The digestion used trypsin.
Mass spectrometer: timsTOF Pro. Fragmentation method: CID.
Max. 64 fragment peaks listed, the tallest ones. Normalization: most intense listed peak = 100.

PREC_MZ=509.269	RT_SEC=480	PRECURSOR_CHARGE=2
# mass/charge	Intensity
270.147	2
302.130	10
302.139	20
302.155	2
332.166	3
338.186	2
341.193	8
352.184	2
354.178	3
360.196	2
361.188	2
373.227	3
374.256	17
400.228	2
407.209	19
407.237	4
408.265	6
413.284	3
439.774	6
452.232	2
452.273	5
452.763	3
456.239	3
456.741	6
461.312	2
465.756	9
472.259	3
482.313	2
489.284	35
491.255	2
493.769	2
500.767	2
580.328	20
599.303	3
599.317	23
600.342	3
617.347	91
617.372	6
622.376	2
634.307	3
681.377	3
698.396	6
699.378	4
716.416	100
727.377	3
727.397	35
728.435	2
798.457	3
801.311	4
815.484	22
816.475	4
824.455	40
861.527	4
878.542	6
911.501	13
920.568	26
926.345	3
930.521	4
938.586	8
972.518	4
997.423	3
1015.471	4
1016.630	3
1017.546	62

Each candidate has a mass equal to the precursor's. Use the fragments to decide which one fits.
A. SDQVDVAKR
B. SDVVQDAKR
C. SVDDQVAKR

Candidate B.

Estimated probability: 0.99
Identified fragments: b3 (302.14) | y3 (374.26) | y8 2+ (465.76) | y4-NH3 (472.26) | y4 (489.28) | precursor-NH3 2+ (500.77) | y5 (617.35) | y6-H2O (698.40) | y6 (716.42) | y7-NH3 (798.46) | y7 (815.48) | y8 (930.52) | precursor (1017.55)